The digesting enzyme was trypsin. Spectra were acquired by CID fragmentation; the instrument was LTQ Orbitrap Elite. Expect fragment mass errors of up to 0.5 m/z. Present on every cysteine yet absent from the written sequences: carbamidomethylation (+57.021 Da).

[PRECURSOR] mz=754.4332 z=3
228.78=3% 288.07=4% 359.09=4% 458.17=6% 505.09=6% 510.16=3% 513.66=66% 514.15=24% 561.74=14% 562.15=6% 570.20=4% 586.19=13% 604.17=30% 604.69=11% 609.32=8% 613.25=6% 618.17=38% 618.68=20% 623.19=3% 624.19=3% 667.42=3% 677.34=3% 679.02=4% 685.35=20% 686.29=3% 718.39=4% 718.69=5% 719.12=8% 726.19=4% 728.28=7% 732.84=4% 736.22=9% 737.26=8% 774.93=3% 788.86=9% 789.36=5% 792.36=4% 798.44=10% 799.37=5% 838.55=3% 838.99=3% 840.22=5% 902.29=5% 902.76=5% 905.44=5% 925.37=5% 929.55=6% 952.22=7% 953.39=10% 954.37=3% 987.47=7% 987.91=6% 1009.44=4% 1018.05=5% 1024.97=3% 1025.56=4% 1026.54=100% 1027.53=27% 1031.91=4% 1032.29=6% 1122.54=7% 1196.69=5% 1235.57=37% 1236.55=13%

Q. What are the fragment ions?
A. y2 (288.07); y3 (359.09); y4 (458.17); y5 (586.19); y6 (685.35); y7 (798.44); y8 (929.55); y9 (1026.54); y9^2+ (513.66); y10^2+ (570.20); y11 (1196.69); b7 (677.34); b8 (792.36); b9 (905.44); b11 (1122.54); b11^2+ (561.74); b12 (1235.57); b12^2+ (618.17); b15^2+ (788.86); b16^2+ (838.55); b19^2+ (987.47); b12-H2O^2+ (609.32); y6 isotope (686.29); y7 isotope (799.37); y9 isotope (1027.53); b12 isotope (1236.55)

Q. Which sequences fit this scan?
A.
  LPGKPLADICGLPMIVQVALR, probability 0.99

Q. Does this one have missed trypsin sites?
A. Zero missed sites.

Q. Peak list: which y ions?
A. y2, y3, y4, y5, y6, y7, y8, y9, y10 and y11.

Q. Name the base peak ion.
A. The annotation at m/z 1026.54 is y9, which stands for the last 9 residues (PMIVQVALR), charge 1+.